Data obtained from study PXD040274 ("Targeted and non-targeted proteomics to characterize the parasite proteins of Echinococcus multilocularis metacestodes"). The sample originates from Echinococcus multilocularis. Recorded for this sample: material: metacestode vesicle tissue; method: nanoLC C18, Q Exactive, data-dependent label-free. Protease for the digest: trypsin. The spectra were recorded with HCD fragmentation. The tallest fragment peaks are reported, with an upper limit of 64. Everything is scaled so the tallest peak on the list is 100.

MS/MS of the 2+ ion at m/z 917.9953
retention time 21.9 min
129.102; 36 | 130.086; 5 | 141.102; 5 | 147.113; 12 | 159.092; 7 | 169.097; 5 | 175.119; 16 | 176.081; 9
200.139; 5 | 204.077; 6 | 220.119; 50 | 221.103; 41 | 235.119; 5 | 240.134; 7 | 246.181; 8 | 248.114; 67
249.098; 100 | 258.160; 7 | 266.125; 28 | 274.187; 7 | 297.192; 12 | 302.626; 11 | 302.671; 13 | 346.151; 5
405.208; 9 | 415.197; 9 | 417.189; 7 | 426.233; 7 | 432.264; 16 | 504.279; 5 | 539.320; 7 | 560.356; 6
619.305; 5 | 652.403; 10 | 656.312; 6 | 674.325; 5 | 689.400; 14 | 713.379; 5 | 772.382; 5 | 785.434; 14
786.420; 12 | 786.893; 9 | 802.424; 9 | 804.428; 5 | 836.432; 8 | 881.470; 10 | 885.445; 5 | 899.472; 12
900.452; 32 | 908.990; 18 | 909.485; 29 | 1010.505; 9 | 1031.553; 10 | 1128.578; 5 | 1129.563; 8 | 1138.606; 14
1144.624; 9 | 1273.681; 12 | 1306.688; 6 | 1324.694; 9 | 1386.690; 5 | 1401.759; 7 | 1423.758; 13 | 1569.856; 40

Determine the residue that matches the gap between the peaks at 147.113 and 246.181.
The gap amounts to 99.068; the matching residue is valine (V) at residue mass 99.068.

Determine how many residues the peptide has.
Residues: 15.

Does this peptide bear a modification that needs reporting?
No reportable modification.

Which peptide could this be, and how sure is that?
QHPAKELINDEKWVK
Confidence: confident, 99%

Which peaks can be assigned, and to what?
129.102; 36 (y1-H2O) | 130.086; 5 (y1-NH3) | 141.102; 5 (int. PA-CO) | 147.113; 12 (y1) | 159.092; 7 (imm. W) | 169.097; 5 (int. PA) | 175.119; 16 (unknown) | 176.081; 9 (unknown)
200.139; 5 (int. AK) | 204.077; 6 (unknown) | 220.119; 50 (unknown) | 221.103; 41 (unknown) | 235.119; 5 (int. HP) | 240.134; 7 (unknown) | 246.181; 8 (y2) | 248.114; 67 (b2-H2O)
249.098; 100 (b2-NH3) | 258.160; 7 (unknown) | 266.125; 28 (b2) | 274.187; 7 (unknown) | 297.192; 12 (int. PAK) | 302.626; 11 (unknown) | 302.671; 13 (unknown) | 346.151; 5 (b3-NH3)
405.208; 9 (unknown) | 415.197; 9 (unknown) | 417.189; 7 (b4-NH3) | 426.233; 7 (int. PAKE) | 432.264; 16 (y3) | 504.279; 5 (unknown) | 539.320; 7 (int. PAKEL) | 560.356; 6 (y4)
619.305; 5 (unknown) | 652.403; 10 (int. PAKELI) | 656.312; 6 (unknown) | 674.325; 5 (b6-NH3) | 689.400; 14 (y5) | 713.379; 5 (unknown) | 772.382; 5 (unknown) | 785.434; 14 (y13++)
786.420; 12 (b7-H2O) | 786.893; 9 (b13-NH3++) | 802.424; 9 (unknown) | 804.428; 5 (b7) | 836.432; 8 (b14-NH3++) | 881.470; 10 (unknown) | 885.445; 5 (unknown) | 899.472; 12 (unknown)
900.452; 32 (y7-H2O) | 908.990; 18 (prec-H2O++) | 909.485; 29 (prec-NH3++) | 1010.505; 9 (unknown) | 1031.553; 10 (b9) | 1128.578; 5 (b10-H2O) | 1129.563; 8 (b10-NH3) | 1138.606; 14 (unknown)
1144.624; 9 (y9) | 1273.681; 12 (y10) | 1306.688; 6 (unknown) | 1324.694; 9 (unknown) | 1386.690; 5 (b12-NH3) | 1401.759; 7 (y11) | 1423.758; 13 (unknown) | 1569.856; 40 (y13)

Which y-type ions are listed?
y1, y2, y3, y4, y5, y9, y10, y11 and y13.